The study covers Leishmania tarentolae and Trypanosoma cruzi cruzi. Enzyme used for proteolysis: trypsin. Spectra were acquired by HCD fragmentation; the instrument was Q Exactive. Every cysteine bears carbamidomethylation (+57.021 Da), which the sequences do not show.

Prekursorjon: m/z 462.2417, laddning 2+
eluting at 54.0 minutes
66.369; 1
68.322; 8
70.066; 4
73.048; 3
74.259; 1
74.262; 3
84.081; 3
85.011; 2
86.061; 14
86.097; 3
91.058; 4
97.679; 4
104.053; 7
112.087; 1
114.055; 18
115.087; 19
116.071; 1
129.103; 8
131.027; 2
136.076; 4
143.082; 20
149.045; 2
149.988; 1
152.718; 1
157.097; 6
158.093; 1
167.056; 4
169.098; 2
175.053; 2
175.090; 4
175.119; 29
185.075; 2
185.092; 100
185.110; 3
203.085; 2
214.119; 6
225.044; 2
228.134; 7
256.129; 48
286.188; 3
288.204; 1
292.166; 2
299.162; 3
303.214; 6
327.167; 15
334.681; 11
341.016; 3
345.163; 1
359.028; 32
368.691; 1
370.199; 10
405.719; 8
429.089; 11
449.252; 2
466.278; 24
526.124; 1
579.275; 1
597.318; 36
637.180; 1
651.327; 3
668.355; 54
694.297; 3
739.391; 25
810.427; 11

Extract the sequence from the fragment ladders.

The 2+ precursor at m/z 462.2417 corresponds to a neutral mass of 922.469 Da.

Take water plus a proton (19.018) as the start and read the y series from the C-terminus:
y1 175.119: +156.101 = R
y2 303.214: +128.095 = K
y3 466.278: +163.064 = Y
y4 597.318: +131.040 = M
y5 668.355: +71.037 = A
y6 739.391: +71.036 = A
y7 810.427: +71.036 = A
Remainder from the last y ion to MH+: 113.05 = A with the terminal +42.01

Here is the b series, read from the N-terminus and starting from a proton (1.007):
b1 114.055: +113.048 = A with the terminal +42.01
b2 185.092: +71.037 = A
b3 256.129: +71.037 = A
b4 327.167: +71.038 = A

Result: (+42.01)-AAAAMYKR, 922.469 Da (calculated).

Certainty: high
Marked peaks: {"b2": 185.092, "y5": 668.355, "b3": 256.129, "y4": 597.318, "y1": 175.119, "y6": 739.391, "y3": 466.278, "internal-AA": 143.082, "internal-AA-CO": 115.087, "b1": 114.055, "b4": 327.167, "a1": 86.061, "y5²⁺": 334.681, "y7": 810.427, "y6²⁺": 370.199, "y7²⁺": 405.719, "Imm-M": 104.053, "a3": 228.134, "internal-AAA": 214.119, "y2": 303.214, "a2": 157.097, "Imm-Y": 136.076, "internal-AM-CO": 175.090, "y2-NH3": 286.188, "y4²⁺": 299.162, "Imm-K-NH3": 84.081, "y5-NH3": 651.327, "y3-NH3": 449.252, "internal-YK": 292.166, "internal-AM": 203.085, "Imm-R-NH3": 112.087, "y1-NH3": 158.093}